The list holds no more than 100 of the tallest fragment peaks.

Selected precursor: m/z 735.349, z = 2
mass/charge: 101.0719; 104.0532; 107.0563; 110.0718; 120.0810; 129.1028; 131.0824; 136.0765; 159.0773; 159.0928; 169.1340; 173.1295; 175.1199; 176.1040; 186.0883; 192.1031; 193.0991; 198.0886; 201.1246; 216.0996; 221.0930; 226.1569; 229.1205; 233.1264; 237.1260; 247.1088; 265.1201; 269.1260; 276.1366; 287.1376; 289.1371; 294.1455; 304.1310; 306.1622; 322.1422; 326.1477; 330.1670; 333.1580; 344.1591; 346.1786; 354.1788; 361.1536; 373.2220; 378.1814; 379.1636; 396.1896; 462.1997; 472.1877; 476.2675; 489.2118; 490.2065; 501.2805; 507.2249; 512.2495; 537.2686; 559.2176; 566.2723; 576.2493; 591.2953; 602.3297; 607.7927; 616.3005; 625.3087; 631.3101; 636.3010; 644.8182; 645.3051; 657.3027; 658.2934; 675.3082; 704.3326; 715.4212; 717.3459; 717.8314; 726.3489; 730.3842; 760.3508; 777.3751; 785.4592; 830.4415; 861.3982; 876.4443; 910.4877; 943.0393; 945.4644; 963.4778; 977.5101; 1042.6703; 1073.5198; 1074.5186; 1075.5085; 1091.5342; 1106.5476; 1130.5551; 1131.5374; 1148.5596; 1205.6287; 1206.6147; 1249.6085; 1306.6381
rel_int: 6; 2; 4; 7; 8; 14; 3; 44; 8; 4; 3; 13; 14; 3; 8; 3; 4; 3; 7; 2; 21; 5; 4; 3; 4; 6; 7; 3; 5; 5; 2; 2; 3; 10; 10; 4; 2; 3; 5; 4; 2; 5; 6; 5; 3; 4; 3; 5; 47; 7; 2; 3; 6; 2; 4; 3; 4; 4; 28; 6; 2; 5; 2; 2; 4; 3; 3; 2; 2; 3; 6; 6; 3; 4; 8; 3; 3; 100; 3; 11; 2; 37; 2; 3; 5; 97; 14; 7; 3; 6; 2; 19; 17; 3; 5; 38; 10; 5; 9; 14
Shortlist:
1. YGTGQSVWDGIMR	high, 99%
Mods: none
Intensity explained: 71%
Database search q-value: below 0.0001
Observed mass: 1468.683 Da
Peak labels: 101.0719 = Imm-Q, 104.0532 = Imm-M, 131.0824 = GT-CO internal, 136.0765 = Imm-Y, 159.0773 = GT internal, 159.0928 = Imm-W, 175.1199 = y(1), 186.0883 = GQ internal, 193.0991 = a(2), 198.0886 = QS-H2O internal, 216.0996 = QS internal, 221.0930 = b(2), 269.1260 = TGQ-H2O internal, 287.1376 = TGQ internal, 289.1371 = y(2)-NH3, 294.1455 = a(3), 304.1310 = b(3)-H2O, 306.1622 = y(2), 322.1422 = b(3), 344.1591 = GTGQ internal, 361.1536 = b(4)-H2O, 379.1636 = b(4), 476.2675 = y(4), 489.2118 = b(5)-H2O, 507.2249 = b(5), 537.2686 = y(9)-H2O^2+, 566.2723 = y(10)-NH3^2+, 576.2493 = b(6)-H2O, 591.2953 = y(5), 616.3005 = y(11)-H2O^2+, 625.3087 = y(11)^2+, 644.8182 = y(12)-H2O^2+, 645.3051 = y(12)-NH3^2+, 675.3082 = b(7)-H2O, 726.3489 = precursor-H2O^2+, 760.3508 = y(6)-NH3, 777.3751 = y(6), 861.3982 = b(8)-H2O, 876.4443 = y(7), 945.4644 = y(8)-H2O, 963.4778 = y(8), 1073.5198 = y(9)-H2O, 1074.5186 = y(9)-NH3, 1091.5342 = y(9), 1130.5551 = y(10)-H2O, 1131.5374 = y(10)-NH3, 1148.5596 = y(10), 1249.6085 = y(11), 1306.6381 = y(12)
Likely also present: YTVEFDLTQPTR/2 at m/z 735.37, with 265.1201 = b(2), 373.2220 = y(3), 501.2805 = y(4), 602.3297 = y(5), 830.4415 = y(7), 977.5101 = y(8), 1106.5476 = y(9), 1205.6287 = y(10)

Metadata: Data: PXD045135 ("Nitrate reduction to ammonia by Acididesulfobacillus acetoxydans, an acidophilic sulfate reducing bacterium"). Sample organism: Acididesulfobacillus acetoxydans. The proteins were cleaved with trypsin. Acquisition: HCD on Orbitrap Exploris 480.